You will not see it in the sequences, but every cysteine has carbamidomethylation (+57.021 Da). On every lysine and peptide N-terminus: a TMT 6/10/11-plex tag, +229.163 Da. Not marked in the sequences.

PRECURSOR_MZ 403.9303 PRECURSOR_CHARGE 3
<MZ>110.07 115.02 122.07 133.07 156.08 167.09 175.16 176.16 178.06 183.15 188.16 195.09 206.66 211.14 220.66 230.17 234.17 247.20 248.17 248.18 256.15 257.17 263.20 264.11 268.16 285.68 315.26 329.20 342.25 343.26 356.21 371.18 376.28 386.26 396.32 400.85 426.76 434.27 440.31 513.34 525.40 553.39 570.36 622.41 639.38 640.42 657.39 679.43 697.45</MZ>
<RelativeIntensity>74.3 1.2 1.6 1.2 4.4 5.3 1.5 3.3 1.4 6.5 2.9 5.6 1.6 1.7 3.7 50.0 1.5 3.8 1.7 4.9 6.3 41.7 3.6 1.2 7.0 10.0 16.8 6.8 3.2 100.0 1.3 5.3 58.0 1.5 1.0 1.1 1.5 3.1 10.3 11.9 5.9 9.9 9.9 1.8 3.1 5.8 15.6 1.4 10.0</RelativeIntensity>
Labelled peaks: y1 (376.28); y2 (513.34); y2^2 (257.17); y3 (570.36); y3^2 (285.68); y4 (657.39); y4^2 (329.20); y6^2 (434.27); b1 (343.26); b2 (440.31); b3 (553.39); b4 (640.42); b5 (697.45); y4-H2O (639.38); b4-H2O (622.41); b5-H2O (679.43); a1 (315.26); a3 (525.40); int(GH-CO) (167.09); int(PI-CO) (183.15); int(GH) (195.09); int(PI) (211.14); imm(H) (110.07); cleaved tag (230.17)
Possible identities:
1) LPISGHK: near certain
Modifications: only the fixed ones | Formula: C50[13C]8H98N12[15N]2O13 | Monoisotopic mass: 1208.7647 Da | Precursor error: +3.6 ppm | Explained intensity: 87% | Backbone bonds with an ion: 6 of 6 | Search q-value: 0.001 | Measured neutral mass: 1208.769 Da | Order not shown by the fragments: none

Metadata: Enzymatic digestion was performed using trypsin. MS/MS acquired on Q Exactive HF.